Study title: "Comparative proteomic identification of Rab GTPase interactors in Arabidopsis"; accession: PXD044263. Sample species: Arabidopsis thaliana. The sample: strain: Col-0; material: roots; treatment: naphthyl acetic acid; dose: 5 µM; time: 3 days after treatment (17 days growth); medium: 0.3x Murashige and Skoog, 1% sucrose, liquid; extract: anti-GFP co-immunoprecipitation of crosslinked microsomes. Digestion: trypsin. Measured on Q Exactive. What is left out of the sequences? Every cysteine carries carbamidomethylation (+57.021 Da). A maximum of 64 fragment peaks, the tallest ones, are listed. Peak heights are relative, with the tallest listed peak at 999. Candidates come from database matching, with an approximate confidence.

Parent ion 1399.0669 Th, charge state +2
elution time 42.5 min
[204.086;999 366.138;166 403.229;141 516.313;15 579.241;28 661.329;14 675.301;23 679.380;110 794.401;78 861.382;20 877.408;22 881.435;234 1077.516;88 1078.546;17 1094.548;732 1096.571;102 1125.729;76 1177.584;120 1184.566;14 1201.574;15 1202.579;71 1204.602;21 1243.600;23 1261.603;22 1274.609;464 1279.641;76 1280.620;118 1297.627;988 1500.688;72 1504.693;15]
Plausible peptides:
1. N[+1702.5813]VSDYLNAAK (confidence 0.90)
Formula: C111H181N15O67
Theoretical neutral mass: 2796.1217 Da
Precursor error: -0.9 ppm
Explained intensity: 74%
Residues whose order the peaks leave open: N1-V2, N7-A8, A9-K10
Labelled peaks: 204.086 is HexNAc | 1297.627 is Y1+ | 1094.548 is Y0+ | 881.435 is y8+ | 366.138 is HexHexNAc | 403.229 is y4+ | 679.380 is y6+ | 794.401 is y7+ | 1500.688 is Y2+ | 579.241 is b5+ | 675.301 is b6-NH3+ | 877.408 is b8+ | 516.313 is y5+